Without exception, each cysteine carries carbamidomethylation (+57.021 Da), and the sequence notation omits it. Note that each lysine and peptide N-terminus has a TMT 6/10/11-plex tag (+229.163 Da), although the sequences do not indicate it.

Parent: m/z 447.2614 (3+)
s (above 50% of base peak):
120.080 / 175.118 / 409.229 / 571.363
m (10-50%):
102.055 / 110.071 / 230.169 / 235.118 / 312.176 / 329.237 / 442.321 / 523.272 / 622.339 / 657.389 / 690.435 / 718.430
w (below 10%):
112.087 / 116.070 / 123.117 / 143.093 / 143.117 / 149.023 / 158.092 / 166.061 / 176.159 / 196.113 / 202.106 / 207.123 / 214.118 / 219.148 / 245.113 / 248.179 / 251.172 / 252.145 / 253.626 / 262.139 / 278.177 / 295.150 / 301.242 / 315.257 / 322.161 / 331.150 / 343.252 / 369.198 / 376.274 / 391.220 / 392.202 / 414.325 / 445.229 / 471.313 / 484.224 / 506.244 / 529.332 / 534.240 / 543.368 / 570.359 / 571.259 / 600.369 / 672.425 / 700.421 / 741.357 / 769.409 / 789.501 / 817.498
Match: VLEFVNPHR, probability 99%
Modifications: only the fixed ones
Bond coverage: 8 of 8
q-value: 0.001
Protein match: tRNA pseudouridine(55) synthase (NEMVEDRAFT_v1g131503, A7STU7)
Taxon: Nematostella vectensis
Measured neutral mass: 1338.762 Da
Assignments:
y1 175.118
y2 312.176
y3 409.229
y4 523.272
y4^2+ 262.139
y5 622.339
y6 769.409
b1 329.237
b2 442.321
b3 571.363
b4 718.430
b5 817.498
y1-NH3 158.092
y2-NH3 295.150
y3-H2O 391.220
y3-NH3 392.202
y4-NH3 506.244
y4-NH3^2+ 253.626
b4-H2O 700.421
a1 301.242
a2 414.325
a3 543.368
a4 690.435
a5 789.501
internal PH-CO 207.123
internal VN 214.118
internal PH 235.118
immonium E 102.055
immonium H 110.071
immonium R-NH3 112.087
immonium F 120.080
intact tag 230.169

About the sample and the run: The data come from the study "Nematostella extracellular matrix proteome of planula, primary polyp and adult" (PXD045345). The sample material stems from Nematostella vectensis. Recorded for this sample: material: decellularized mesoglea (extracellular matrix). Proteolytic enzyme: trypsin. MS/MS acquired on Q Exactive.